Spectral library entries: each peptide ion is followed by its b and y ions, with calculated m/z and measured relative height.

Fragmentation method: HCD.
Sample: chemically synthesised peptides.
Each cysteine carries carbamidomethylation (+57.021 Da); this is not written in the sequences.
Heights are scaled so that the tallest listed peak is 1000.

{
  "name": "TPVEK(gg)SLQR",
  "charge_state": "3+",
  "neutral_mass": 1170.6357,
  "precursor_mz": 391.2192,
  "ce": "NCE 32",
  "masses": [175.119, 199.108, 208.634, 298.176, 303.178, 335.182, 373.219, 416.262, 427.219, 435.240, 437.741, 487.275, 503.294, 535.801, 669.357, 745.432, 869.473, 874.474, 973.543],
  "heights": [340, 210, 20, 100, 720, 10, 30, 520, 90, 20, 20, 40, 1000, 100, 10, 160, 10, 260, 100],
  "label": ["y1", "b2", "y3++", "b3", "y2", "b5++", "y5++", "y3", "b4", "b7++", "y6++", "y7++", "y4", "y8++", "b5", "y5", "b7", "y6", "y7"]
}

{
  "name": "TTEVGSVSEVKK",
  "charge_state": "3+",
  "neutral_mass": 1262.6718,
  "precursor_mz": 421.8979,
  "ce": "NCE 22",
  "masses": [147.113, 203.103, 275.208, 295.679, 332.145, 345.213, 374.276, 388.729, 417.240, 431.214, 466.774, 503.319, 531.295, 575.267, 581.819, 590.351, 689.419, 776.451, 833.473, 932.541],
  "heights": [40, 320, 40, 90, 30, 40, 50, 10, 180, 20, 340, 40, 1000, 20, 440, 260, 40, 30, 190, 50],
  "label": ["y1", "b2", "y2", "y5++", "b3", "y6++", "y3", "y7++", "y8++", "b4", "y9++", "y4", "y10++", "b6", "y11++", "y5", "y6", "y7", "y8", "y9"]
}

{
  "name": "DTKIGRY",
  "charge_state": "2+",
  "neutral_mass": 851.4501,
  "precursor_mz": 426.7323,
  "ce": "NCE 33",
  "masses": [182.081, 217.082, 318.695, 336.195, 338.182, 369.219, 395.204, 458.261, 508.288, 636.383, 737.430],
  "heights": [60, 40, 160, 30, 10, 120, 430, 30, 1000, 300, 10],
  "label": ["y1", "b2", "y5++", "b6++", "y2", "y6++", "y3", "b4", "y4", "y5", "y6"]
}

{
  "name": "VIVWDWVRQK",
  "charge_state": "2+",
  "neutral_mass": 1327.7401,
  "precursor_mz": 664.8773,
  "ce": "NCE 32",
  "masses": [147.113, 213.160, 275.171, 312.228, 358.714, 416.227, 431.272, 498.307, 509.267, 530.341, 558.801, 613.334, 615.343, 716.420, 799.414, 831.447, 1017.526, 1054.583, 1116.595, 1182.642, 1229.679],
  "heights": [40, 1000, 20, 190, 30, 30, 140, 30, 360, 120, 520, 40, 130, 470, 10, 640, 850, 30, 730, 10, 30],
  "label": ["y1", "b2", "y2", "b3", "y5++", "y6++", "y3", "b4", "y7++", "y4", "y8++", "b5", "y9++", "y5", "b6", "y6", "y7", "b8", "y8", "b9", "y9"]
}

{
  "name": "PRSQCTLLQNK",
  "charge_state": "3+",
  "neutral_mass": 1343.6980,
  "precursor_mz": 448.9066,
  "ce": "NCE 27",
  "masses": [147.113, 235.130, 251.653, 254.161, 261.156, 308.195, 315.145, 341.193, 358.719, 365.669, 389.214, 422.211, 438.734, 469.252, 478.753, 502.298, 615.382, 624.330, 629.282, 716.430, 730.330, 843.414, 876.461, 956.498],
  "heights": [50, 130, 70, 70, 300, 40, 230, 30, 10, 200, 230, 70, 20, 340, 20, 1000, 480, 40, 120, 210, 230, 110, 30, 20],
  "label": ["y1", "b4++", "y4++", "b2", "y2", "y5++", "b5++", "b3", "y6++", "b6++", "y3", "b7++", "y7++", "b4", "b8++", "y4", "y5", "y10++", "b5", "y6", "b6", "b7", "y7", "b8"]
}

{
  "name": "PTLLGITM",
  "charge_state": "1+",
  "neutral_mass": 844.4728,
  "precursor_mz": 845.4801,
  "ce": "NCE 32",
  "masses": [199.108, 251.106, 312.192, 425.276, 482.297, 595.381, 696.429],
  "heights": [380, 290, 1000, 330, 650, 330, 110],
  "label": ["b2", "y2", "b3", "b4", "b5", "b6", "b7"]
}

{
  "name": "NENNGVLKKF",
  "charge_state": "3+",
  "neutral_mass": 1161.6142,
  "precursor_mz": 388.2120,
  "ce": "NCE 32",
  "masses": [166.086, 211.642, 244.093, 268.184, 294.181, 317.718, 346.229, 403.250, 422.276, 435.227, 460.272, 529.200, 535.360, 634.429, 691.450, 805.493],
  "heights": [1000, 170, 120, 450, 960, 70, 390, 290, 420, 60, 170, 90, 510, 80, 250, 60],
  "label": ["y1", "y3++", "b2", "y4++", "y2", "y5++", "y6++", "y7++", "y3", "b8++", "y8++", "b5", "y4", "y5", "y6", "y7"]
}